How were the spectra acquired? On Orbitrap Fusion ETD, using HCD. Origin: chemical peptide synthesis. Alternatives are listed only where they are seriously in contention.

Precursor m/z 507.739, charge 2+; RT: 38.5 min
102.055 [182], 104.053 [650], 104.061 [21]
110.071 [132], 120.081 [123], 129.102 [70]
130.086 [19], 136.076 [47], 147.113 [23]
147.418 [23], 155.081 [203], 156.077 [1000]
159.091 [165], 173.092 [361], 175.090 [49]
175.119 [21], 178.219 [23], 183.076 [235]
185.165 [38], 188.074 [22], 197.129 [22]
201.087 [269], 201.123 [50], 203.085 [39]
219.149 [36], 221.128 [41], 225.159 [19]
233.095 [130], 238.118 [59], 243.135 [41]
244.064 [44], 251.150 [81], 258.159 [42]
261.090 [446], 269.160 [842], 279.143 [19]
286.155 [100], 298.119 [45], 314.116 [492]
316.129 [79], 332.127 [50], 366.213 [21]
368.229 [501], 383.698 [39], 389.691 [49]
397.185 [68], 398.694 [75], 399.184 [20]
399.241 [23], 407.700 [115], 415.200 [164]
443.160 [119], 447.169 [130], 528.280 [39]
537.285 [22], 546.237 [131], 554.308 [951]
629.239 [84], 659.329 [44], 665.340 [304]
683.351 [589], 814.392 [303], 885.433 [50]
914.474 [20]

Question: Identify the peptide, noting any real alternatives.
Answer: EAMEWVIH - secure, 99%

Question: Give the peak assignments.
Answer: {"102.055": "a_1", "104.053": "imm M", "110.071": "imm H", "156.077": "y_1", "159.091": "imm W", "173.092": "a_2", "175.090": "int AM-CO", "183.076": "b_2-H2O", "201.087": "b_2", "203.085": "int AM", "233.095": "int ME-CO", "251.150": "y_2-H2O", "258.159": "int WV-CO", "261.090": "int ME", "269.160": "y_2", "286.155": "int WV", "298.119": "int EW-H2O", "314.116": "b_3-H2O", "316.129": "int EW", "332.127": "b_3", "368.229": "y_3", "397.185": "int EWV-H2O", "398.694": "y_6-H2O++", "399.241": "int WVI", "407.700": "y_6++", "415.200": "int EWV", "443.160": "b_4-H2O", "447.169": "int MEW", "528.280": "int EWVI", "546.237": "int MEWV", "554.308": "y_4", "629.239": "b_5-H2O", "665.340": "y_5-H2O", "683.351": "y_5", "814.392": "y_6", "885.433": "y_7"}

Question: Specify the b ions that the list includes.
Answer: b2 and b3.

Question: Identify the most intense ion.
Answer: At m/z 156.077 the ion is y_1, which denotes the last residue (H), charge 1+.

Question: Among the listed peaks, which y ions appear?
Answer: y1, y2, y3, y4, y5, y6 and y7.

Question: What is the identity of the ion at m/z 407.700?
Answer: m/z 407.700 represents y_6++, namely the last 6 residues (MEWVIH), charge 2+.